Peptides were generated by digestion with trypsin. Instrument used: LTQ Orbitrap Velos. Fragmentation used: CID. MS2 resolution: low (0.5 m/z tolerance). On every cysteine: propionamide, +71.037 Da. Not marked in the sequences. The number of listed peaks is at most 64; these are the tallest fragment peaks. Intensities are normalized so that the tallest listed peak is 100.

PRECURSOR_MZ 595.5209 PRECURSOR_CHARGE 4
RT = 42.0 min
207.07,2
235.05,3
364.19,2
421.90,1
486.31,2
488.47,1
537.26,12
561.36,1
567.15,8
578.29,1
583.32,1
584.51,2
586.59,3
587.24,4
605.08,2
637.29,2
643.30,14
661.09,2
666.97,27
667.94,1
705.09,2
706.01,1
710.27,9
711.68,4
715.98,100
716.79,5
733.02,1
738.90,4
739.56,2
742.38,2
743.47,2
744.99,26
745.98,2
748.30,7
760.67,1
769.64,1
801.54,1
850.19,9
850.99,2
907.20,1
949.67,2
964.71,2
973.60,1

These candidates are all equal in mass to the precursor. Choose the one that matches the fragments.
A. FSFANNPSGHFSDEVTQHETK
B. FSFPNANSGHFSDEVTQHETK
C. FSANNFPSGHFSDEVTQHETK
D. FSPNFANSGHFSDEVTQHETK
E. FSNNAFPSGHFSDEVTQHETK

A (FSFANNPSGHFSDEVTQHETK). Count of matched b and y ions: 19 for A, 14 for B, 15 for C, 13 for D and 15 for E.

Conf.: 99%
Labelled peaks: {"207.07": "a2", "235.05": "b2", "486.31": "y8++", "567.15": "b5", "587.24": "y10++", "643.30": "y17+++", "666.97": "y18+++", "715.98": "y19+++", "744.99": "y20+++ or b20+++", "850.19": "y15++"}